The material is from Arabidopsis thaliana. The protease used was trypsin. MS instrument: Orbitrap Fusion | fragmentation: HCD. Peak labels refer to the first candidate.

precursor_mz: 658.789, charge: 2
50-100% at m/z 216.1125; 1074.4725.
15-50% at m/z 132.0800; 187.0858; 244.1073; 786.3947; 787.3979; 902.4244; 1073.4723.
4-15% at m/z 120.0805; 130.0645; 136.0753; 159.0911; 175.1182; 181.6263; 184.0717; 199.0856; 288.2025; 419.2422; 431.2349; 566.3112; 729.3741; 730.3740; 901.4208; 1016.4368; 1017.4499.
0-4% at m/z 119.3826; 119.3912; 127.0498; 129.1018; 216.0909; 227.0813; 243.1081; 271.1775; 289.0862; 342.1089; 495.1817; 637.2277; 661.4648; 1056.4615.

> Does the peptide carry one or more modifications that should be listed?
No, there is none to report.

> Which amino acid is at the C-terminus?
R (arginine).

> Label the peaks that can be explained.
175.1182  y1 +R
288.2025  y2 +I
419.2422  y3 +M
566.3112  y4 +F
729.3741  y5 +Y
786.3947  y6 +G
901.4208  y7 +D
1073.4723  y9 +GD
244.1073  b2 +GW
271.1775  y2-NH3
216.1125  a2
120.0805  immonium F
136.0753  immonium Y
159.0911  immonium W

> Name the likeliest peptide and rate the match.
GWGDDGYFMIR
How sure: 0.99